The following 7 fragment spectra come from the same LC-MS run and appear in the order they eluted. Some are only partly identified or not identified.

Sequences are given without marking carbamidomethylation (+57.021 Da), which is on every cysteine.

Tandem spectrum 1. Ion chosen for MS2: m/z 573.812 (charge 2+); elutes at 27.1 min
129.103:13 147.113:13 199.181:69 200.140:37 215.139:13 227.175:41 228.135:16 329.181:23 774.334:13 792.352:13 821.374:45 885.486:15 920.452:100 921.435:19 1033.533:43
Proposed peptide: IIVTEGIHDK and a sodium ion in place of a proton (+21.982 Da), position not fixed by the fragments (prob. 90%)
Labelled peaks:
- y(1)+, 147.113
- y(7)+, 821.374
- y(8)+, 920.452
- y(9)+, 1033.533
- b(2)+, 227.175
- b(8)+, 885.486
- y(1)-H2O+, 129.103
- a(2)+, 199.181

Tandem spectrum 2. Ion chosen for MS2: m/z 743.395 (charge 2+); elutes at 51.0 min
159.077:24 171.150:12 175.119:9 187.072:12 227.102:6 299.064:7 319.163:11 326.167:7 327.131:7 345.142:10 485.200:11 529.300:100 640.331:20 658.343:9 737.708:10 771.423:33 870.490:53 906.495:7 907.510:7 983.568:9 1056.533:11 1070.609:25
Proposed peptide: DATGASIVIEPIDGK (prob. 99%)
Labelled peaks:
- y(3)+, 319.163
- y(5)+, 529.300
- y(6)+, 658.343
- y(7)+, 771.423
- y(8)+, 870.490
- y(9)+, 983.568
- y(10)+, 1070.609
- b(2)+, 187.072
- b(4)+, 345.142
- y(6)-H2O+, 640.331
- b(4)-H2O+, 327.131
- b(6)-H2O+, 485.200
- a(2)+, 159.077
- int EP, 227.102

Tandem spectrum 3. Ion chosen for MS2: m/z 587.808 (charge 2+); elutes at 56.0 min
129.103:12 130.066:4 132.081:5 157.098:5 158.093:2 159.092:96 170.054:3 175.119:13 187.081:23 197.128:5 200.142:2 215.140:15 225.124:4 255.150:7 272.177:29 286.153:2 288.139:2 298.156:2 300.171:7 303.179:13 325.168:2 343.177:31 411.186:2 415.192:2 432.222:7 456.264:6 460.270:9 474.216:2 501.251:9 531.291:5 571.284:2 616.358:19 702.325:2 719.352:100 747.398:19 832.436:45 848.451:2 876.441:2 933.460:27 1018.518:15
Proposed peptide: GVWIMGVEGAR (prob. 99%)
Labelled peaks:
- y(1)+, 175.119
- y(3)+, 303.179
- y(4)+, 432.222
- y(5)+, 531.291
- y(7)+, 719.352
- y(8)+, 832.436
- y(9)+, 1018.518
- b(2)+, 157.098
- b(3)+, 343.177
- b(4)+, 456.264
- y(1)-NH3+, 158.093
- y(3)-NH3+, 286.153
- y(4)-NH3+, 415.192
- y(6)-NH3+, 571.284
- y(7)-NH3+, 702.325
- y(9)-NH3++, 501.251
- b(3)-H2O+, 325.168
- a(2)+, 129.103
- int WI-CO, 272.177
- int MGV, 288.139
- int WI, 300.171
- imm W, 159.092

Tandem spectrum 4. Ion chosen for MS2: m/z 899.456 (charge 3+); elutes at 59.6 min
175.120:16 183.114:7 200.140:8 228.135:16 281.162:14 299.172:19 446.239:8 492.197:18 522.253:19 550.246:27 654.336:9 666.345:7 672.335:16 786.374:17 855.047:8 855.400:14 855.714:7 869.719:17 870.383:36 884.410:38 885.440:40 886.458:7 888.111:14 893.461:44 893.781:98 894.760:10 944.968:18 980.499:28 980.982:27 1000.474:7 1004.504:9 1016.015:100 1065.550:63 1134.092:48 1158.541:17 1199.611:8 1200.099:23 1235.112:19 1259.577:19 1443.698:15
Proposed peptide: no confident match

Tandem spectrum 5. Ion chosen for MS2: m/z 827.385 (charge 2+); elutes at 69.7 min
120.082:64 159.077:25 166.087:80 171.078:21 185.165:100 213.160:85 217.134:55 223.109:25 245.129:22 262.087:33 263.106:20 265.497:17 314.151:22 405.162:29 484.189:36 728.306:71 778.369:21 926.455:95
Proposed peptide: VILDQDAGNPFCTGF (prob. 90%)
Labelled peaks:
- y(1)+, 166.087
- y(2)+, 223.109
- y(4)+, 484.189
- y(6)+, 728.306
- b(2)+, 213.160
- b(9)+, 926.455
- a(2)+, 185.165
- int TG, 159.077
- int PF-CO, 217.134
- int PF, 245.129
- int CT, 262.087
- int PFC, 405.162
- imm F, 120.082

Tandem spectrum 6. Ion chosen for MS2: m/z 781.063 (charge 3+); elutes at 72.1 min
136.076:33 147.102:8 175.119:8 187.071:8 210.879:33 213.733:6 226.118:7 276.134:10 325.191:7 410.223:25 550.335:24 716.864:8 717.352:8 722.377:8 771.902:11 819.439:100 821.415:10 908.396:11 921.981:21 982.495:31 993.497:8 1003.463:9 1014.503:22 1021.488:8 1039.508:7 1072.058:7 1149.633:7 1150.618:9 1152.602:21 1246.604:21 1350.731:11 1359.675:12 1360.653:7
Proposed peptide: EALGESIGEIPAGLYPGDYLVR + a sodium ion in place of a proton (+21.982 Da) (site open) (prob. 90%)
Labelled peaks:
- y(1)+, 175.119
- y(4)+, 550.335
- y(6)+, 722.377
- y(7)+, 819.439
- y(7)++, 410.223
- y(8)+, 982.495
- y(10)+, 1152.602
- y(15)++, 821.415
- y(19)++, 1014.503
- b(9)+, 908.396
- b(10)+, 1021.488
- b(13)+, 1246.604
- b(14)+, 1359.675
- b(10)-H2O+, 1003.463
- int GE, 187.071
- int PAG, 226.118
- imm Y, 136.076

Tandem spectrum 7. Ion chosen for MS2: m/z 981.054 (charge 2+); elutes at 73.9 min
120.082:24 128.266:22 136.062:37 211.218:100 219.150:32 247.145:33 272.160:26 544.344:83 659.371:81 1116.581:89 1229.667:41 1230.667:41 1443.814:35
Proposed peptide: VFTGLTLLDTIQN(+0.98)AVGAVK (prob. 90%)
Labelled peaks:
- y(6)+, 544.344
- y(7)+, 659.371
- y(11)+, 1116.581
- y(12)+, 1229.667
- y(14)+, 1443.814
- b(2)+, 247.145
- a(2)+, 219.150
- int TGL, 272.160
- imm F, 120.082
- y(12)+ isotope, 1230.667

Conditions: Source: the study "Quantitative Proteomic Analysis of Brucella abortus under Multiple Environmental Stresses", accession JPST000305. organism=Brucella abortus. Experimental condition: strain: 104-M; material: cells. Cleaved with trypsin. Mass spectrometer: Q Exactive.